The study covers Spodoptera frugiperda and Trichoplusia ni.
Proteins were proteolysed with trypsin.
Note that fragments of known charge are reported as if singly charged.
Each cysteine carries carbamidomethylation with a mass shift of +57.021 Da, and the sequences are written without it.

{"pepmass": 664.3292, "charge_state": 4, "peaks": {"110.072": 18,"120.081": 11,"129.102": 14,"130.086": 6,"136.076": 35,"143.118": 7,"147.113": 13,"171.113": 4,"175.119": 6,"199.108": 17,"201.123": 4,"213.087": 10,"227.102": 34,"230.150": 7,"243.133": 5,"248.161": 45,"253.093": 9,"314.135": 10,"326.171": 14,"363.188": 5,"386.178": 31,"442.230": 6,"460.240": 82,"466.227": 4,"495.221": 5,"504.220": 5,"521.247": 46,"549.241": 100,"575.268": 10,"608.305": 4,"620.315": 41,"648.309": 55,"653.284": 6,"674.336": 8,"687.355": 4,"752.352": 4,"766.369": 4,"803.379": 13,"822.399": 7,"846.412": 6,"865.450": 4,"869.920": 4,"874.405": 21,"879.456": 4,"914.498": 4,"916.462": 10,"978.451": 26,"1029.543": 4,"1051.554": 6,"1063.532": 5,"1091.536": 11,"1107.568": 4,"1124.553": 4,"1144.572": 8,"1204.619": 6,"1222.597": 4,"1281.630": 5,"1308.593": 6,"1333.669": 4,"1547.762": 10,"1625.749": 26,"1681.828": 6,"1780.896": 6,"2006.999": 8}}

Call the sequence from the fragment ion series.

Neutral precursor mass: 2653.288 Da, from m/z 664.3292 at charge 4+.

y series | from C-terminus | start H2O + H+ (19.018):
y1 147.113: +128.095 = K
y2 248.161: +101.048 = T
y3 363.188: +115.027 = D
y4 460.240: +97.052 = P
y5 575.268: +115.028 = D
y6 674.336: +99.068 = V
y7 803.379: +129.043 = E
y8 916.462: +113.083 = L/I
y9 1029.543: +113.081 = L/I
y10 1144.572: +115.029 = D
y11 1281.630: +137.058 = H
y? 1681.828: +400.198 = a gap, left open
y? 1780.896: +99.068 = V
y? 2006.999: +226.103 = possibly E + P
Step from the last y ion to MH+: 647.30 = a gap, left open

From the N-terminus, the b series, with one proton (1.007) as its origin:
b? 386.178: +385.171 = a gap, left open
b? 549.241: +163.063 = Y
b? 648.309: +99.068 = V
b? 874.405: +226.096 = possibly E + P
b? 1625.749: +751.344 = a gap, left open

The steps fix <385.171>YV<226.096>V<400.198>HDLLEVDPDTK, where a mass stands for residues that they leave open. L is written for L/I.

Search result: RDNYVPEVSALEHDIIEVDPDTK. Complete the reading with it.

RDN accounts for the 385.171 gap (calc. 385.171).
PE accounts for the 226.096 gap (calc. 226.095).
SALE accounts for the 400.198 gap (calc. 400.196).
Peptide mass: 2653.287 Da (calculated).

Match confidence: 99%
Fragment ions: 110.072: imm(H), 129.102: y1-18, 130.086: y1-17, 136.076: imm(Y), 147.113: y1, 199.108: PE-28 internal, 213.087: DP internal, 227.102: PE internal, 230.150: y2-18, 243.133: LE internal, 248.161: y2, 253.093: HD internal, 314.135: PDT internal, 326.171: VPE internal, 363.188: y3, 386.178: b3, 442.230: y4-18, 460.240: y4, 495.221: LEHD internal, 521.247: a4, 549.241: b4, 575.268: y5, 620.315: a5, 648.309: b5, 674.336: y6, 803.379: y7, 846.412: a7, 869.920: b15(2+), 874.405: b7, 916.462: y8, 1029.543: y9, 1144.572: y10, 1281.630: y11, 1625.749: b14, 1681.828: y15, 1780.896: y16, 2006.999: y18